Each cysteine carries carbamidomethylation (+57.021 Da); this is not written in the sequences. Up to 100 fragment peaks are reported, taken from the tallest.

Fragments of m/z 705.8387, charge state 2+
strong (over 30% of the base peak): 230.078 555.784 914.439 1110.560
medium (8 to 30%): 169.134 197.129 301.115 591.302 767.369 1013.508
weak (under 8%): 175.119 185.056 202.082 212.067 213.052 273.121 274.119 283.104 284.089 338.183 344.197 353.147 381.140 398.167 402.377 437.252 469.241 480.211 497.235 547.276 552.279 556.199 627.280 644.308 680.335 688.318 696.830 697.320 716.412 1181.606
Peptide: DNAPVFSQDVYR
Assignment confidence: 0.99
Modifications: none
Formula: C62H91N17O21
Calculated mass: 1409.6575 Da
Precursor mass error: +3.8 ppm
Matched intensity: 98%
Protein match: Protocadherin gamma-B4 (PCDHGB4, Q9UN71)
Organism: Homo sapiens
Marked peaks: PV-CO internal 169.134 | y1 175.119 | PV internal 197.129 | a2 202.082 | b2-H2O 212.067 | b2-NH3 213.052 | b2 230.078 | a3 273.121 | b3-H2O 283.104 | b3-NH3 284.089 | b3 301.115 | y2 338.183 | PVF internal 344.197 | b4-NH3 381.140 | b4 398.167 | y3 437.252 | a5 469.241 | b5-NH3 480.211 | b5 497.235 | y9-NH3++ 547.276 | y4 552.279 | y9++ 555.784 | y10++ 591.302 | b6-NH3 627.280 | b6 644.308 | y5 680.335 | precursor-H2O++ 696.830 | precursor-NH3++ 697.320 | y6 767.369 | y7 914.439 | y8 1013.508 | y9 1110.560 | y10 1181.606

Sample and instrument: Sample organism: Homo sapiens. Peptides were fragmented with HCD.